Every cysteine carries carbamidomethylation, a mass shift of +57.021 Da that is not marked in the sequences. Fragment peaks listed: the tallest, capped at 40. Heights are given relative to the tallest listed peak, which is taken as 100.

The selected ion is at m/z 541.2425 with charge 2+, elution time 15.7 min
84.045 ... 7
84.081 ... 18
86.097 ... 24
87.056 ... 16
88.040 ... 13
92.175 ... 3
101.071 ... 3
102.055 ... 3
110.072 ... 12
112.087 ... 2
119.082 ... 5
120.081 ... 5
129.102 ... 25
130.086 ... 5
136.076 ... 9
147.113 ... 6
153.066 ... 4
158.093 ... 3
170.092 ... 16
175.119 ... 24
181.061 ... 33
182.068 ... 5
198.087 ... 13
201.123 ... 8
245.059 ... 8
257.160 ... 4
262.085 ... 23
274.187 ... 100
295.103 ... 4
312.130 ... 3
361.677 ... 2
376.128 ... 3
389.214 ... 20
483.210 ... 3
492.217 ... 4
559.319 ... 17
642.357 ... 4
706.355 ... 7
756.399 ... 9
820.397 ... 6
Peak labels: 86.097 L/I immonium; 87.056 a1; 88.040 D immonium; 112.087 R-NH3 immonium; 158.093 y1-NH3; 175.119 y1; 198.087 b2-CH4SO; 245.059 b2-NH3; 257.160 y2-NH3; 262.085 b2; 274.187 y2; 312.130 b3-CH4SO; 376.128 b3; 389.214 y3; 559.319 y5; 642.357 y6-CH4SO; 706.355 y6; 756.399 y7-CH4SO; 820.397 y7
Suggested sequence: NM(ox)NM(ox)GIDVR - confident
Mods: oxidation on M2 and oxidation on M4
Elemental formula: C41H72N14O16S2
Cleavages seen: 6 of 8
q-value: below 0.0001
Protein match: Outer membrane protein (VSAL_I1132, B6EJ86)
Protein positions: 302-310
Neutral mass: 1080.470 Da
Order not fixed by the main ion series: N1-M2, G5-I6

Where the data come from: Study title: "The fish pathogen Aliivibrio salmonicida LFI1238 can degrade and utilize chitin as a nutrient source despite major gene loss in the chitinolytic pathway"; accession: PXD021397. Organism(s): Aliivibrio salmonicida LFI1238. The sample: strain: LFI1238; medium: minimal medium with 1% beta-chitin as sole carbon source; time: mid-exponential phase. Digest: trypsin. Note that the data were acquired on Q Exactive with HCD fragmentation.